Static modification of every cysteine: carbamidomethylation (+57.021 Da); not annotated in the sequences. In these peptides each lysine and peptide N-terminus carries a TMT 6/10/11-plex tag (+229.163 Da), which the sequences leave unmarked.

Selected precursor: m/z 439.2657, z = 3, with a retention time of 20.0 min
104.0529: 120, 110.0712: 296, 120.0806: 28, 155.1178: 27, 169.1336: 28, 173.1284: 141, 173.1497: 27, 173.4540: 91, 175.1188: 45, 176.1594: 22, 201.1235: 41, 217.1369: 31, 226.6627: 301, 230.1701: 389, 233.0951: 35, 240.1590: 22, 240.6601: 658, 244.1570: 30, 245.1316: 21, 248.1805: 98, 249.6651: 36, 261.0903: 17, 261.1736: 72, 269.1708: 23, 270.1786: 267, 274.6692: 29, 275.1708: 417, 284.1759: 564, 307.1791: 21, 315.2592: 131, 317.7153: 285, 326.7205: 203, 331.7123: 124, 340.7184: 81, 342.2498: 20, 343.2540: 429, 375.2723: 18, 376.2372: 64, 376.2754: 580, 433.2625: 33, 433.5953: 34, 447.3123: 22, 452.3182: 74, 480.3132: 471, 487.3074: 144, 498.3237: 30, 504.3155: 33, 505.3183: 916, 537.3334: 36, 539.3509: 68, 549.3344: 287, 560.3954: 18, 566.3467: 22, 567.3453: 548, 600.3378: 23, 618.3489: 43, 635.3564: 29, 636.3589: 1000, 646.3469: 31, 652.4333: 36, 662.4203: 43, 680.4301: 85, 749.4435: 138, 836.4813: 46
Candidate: IHSLMEK
Probability correct: 99%
Modified residues: only the fixed ones; Formula: C53[13C]8H104N12[15N]2O15S; Monoisotopic mass: 1314.7735 Da; Precursor error: +1.3 ppm; Intensity explained: 80%; Bonds covered: 6 of 6; From protein: Probable ATP-dependent RNA helicase DDX60 (DDX60, Q8IY21); Residues: 676-682; Organism: Homo sapiens; Order taken from the database: none
Peak assignments:
376.28 y1
505.32 y2
636.36 y3
749.44 y4
836.48 y5
343.25 b1
480.31 b2
240.66 b2++
567.35 b3
284.18 b3++
680.43 b4
340.72 b4++
487.31 y2-H2O
244.16 y2-H2O++
618.35 y3-H2O
549.33 b3-H2O
275.17 b3-H2O++
662.42 b4-H2O
331.71 b4-H2O++
315.26 a1
452.32 a2
539.35 a3
652.43 a4
433.26 p-H2O+++
173.13 int SL-CO
201.12 int SL
217.14 int LM-CO
233.10 int ME-CO
245.13 int LM
261.09 int ME
104.05 immonium M
110.07 immonium H
230.17 cleaved tag
433.60 p-H2O+++ 13C

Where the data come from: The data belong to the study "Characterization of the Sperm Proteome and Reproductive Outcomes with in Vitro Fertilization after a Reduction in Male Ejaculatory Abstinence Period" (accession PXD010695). Sample from Homo sapiens. Conditions of this sample: material: sperm from semen; clinical group: normal. Digestion: trypsin. Instrument = Orbitrap Fusion; fragmentation = HCD.